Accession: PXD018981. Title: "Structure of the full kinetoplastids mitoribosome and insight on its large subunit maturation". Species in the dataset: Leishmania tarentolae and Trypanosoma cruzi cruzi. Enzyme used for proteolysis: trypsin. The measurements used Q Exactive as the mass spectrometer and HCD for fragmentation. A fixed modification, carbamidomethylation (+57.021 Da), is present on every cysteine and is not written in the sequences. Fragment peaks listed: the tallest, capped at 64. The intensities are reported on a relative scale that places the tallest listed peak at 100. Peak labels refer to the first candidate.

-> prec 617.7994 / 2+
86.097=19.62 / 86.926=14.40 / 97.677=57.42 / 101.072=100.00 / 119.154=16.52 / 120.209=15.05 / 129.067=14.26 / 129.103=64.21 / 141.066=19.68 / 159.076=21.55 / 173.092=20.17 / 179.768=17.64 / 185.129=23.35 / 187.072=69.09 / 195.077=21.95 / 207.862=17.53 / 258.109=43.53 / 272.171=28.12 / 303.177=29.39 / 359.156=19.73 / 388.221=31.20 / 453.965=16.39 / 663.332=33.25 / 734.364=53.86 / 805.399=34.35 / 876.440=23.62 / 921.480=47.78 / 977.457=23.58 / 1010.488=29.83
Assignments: 663.332 is y7, 734.364 is y8 +A, 805.399 is y9 +A, 876.440 is y10 +A, 187.072 is b2 +GE, 258.109 is b3 +A, 359.156 is b4 +T, 129.103 is y1-H2O, 159.076 is a2
Sequences that fit:
1) GEATAAAAESASAK (confidence 90%)
Modifications: none
Matched intensity: 39%
Bonds covered: 6 of 13
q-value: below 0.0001
Taxon: Leishmania tarentolae
Residues whose order the peaks leave open: G1-E2, A8-K14